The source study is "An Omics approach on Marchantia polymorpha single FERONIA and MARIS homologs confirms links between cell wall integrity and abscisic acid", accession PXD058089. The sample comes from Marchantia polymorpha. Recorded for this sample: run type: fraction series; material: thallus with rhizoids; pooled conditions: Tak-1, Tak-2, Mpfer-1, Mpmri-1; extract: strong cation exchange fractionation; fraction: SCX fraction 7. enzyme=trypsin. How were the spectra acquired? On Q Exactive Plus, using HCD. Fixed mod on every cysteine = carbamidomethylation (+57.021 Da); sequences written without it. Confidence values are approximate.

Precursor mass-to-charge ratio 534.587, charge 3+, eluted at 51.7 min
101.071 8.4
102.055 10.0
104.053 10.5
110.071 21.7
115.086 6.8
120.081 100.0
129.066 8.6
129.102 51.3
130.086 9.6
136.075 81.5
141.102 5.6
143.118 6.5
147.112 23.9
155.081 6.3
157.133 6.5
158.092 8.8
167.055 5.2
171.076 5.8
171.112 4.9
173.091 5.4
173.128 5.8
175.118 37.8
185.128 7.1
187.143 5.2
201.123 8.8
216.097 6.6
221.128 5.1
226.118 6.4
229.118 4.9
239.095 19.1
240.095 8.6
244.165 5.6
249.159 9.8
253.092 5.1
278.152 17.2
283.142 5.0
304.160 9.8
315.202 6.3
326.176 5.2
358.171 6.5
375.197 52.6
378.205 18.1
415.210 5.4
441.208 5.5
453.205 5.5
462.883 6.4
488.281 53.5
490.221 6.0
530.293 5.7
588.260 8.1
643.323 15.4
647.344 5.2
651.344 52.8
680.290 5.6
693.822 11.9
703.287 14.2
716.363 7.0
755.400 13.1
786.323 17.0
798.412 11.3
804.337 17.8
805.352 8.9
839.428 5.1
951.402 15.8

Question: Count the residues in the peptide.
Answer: The peptide has 13 residues.

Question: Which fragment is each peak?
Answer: 102.055 E immonium | 120.081 F immonium | 136.075 Y immonium | 157.133 int(LA-CO) | 158.092 y1-NH3 | 175.118 y1 | 185.128 int(LA) | 304.160 y2 | 326.176 y5^2+ | 358.171 y3-NH3 | 375.197 y3 | 441.208 b4-H2O | 488.281 y4 | 588.260 b5 | 651.344 y5 | 703.287 b6 | 786.323 b7-H2O | 798.412 y6 | 804.337 b7 | 951.402 b8

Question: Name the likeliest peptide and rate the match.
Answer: KENSEDTFYLAER [99%]